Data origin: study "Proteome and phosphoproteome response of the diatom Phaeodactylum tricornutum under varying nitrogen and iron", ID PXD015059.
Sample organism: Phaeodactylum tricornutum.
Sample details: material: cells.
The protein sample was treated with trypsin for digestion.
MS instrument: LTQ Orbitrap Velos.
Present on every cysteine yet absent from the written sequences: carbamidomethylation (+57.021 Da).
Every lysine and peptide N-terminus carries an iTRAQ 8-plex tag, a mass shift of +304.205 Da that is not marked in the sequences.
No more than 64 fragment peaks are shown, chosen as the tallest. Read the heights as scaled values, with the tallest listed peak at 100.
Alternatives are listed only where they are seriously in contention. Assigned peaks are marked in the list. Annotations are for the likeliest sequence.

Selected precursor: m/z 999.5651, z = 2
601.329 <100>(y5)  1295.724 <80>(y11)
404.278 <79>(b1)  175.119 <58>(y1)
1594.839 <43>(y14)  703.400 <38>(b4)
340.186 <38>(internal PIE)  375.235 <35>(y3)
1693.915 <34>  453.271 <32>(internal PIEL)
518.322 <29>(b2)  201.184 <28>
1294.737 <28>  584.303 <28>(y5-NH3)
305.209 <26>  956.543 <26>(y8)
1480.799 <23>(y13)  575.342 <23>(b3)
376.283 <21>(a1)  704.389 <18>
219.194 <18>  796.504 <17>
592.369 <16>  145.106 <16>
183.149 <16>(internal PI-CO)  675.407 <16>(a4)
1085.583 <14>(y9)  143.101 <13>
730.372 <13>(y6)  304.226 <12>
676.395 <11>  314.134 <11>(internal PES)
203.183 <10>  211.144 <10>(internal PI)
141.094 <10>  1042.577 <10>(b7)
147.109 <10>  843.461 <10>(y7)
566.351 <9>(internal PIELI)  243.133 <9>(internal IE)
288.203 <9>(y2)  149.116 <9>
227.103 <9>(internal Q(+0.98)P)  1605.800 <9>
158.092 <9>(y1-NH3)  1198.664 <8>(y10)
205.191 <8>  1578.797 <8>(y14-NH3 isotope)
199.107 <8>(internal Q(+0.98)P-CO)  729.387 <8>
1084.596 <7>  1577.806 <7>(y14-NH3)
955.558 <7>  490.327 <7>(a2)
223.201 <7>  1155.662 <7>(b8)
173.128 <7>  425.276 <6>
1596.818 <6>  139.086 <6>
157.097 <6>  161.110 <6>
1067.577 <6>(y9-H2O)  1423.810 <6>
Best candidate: VNGQPIELIQ(+0.98)PESLR, 98%
Modified residues: deamidation on Q10
Cleavages seen: 13 of 14
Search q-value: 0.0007
Source protein: 40S ribosomal protein S16 (PHATRDRAFT_17519, B7FPK3)
Position in protein: 31-45
Observed mass: 1997.116 Da